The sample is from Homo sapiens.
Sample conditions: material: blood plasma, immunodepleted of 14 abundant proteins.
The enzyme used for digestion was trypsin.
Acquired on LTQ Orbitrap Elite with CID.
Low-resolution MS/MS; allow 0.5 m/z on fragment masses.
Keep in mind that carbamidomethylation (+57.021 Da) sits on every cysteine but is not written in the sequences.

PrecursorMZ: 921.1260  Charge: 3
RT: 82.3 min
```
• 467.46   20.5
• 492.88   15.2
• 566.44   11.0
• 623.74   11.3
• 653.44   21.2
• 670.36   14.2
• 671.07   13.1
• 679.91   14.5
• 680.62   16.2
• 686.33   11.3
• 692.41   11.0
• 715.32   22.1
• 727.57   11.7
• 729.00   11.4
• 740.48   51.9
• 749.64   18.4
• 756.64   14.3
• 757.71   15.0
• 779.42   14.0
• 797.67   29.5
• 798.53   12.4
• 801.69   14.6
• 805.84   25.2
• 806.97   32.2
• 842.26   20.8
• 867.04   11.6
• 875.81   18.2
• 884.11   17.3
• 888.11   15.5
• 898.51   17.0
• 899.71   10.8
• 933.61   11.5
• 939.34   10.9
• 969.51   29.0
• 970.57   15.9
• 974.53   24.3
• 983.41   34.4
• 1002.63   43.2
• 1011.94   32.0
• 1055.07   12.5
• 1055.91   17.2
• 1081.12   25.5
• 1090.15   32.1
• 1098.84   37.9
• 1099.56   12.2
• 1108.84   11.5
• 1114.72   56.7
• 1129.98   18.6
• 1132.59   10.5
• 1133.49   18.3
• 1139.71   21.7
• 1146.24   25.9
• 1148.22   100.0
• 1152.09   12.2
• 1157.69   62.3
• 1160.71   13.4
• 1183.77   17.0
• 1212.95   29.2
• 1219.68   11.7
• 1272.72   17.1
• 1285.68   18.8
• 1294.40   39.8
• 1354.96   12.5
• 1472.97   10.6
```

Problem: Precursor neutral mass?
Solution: Applying (m/z − 1.00728) × 3 yields 2760.356 Da.

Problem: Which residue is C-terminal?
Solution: R (arginine).

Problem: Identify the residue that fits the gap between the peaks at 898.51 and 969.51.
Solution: Observed difference: 71.00. Matching residue: alanine (A). Residue mass: 71.04.

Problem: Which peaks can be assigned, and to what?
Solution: {"y3": 467.46, "y4": 566.44, "y5": 653.44, "y6": 740.48, "y8": 898.51, "y9": 969.51, "y10": 1132.59, "y11": 1219.68, "b10": 1002.63, "b13²⁺": 623.74, "b14²⁺": 679.91, "b20²⁺": 983.41, "b21²⁺": 1011.94, "b22²⁺": 1055.07, "b23²⁺": 1098.84, "b24²⁺": 1148.22, "b25²⁺": 1212.95, "b26²⁺": 1294.40, "y12-H2O": 1272.72, "b14-H2O²⁺": 671.07, "b15-H2O²⁺": 727.57, "b18-H2O²⁺": 888.11, "a12": 1160.71, "y8+i": 899.71, "y9+i": 970.57}

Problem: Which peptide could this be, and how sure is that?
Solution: HPPVVMNGAVADGILASYATGSSVEYR
Certainty: almost certain

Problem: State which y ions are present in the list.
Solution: y3, y4, y5, y6, y8, y9, y10 and y11.

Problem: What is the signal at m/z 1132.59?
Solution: The peak at m/z 1132.59 belongs to y10, i.e. the last 10 residues (YATGSSVEYR), charge 1+.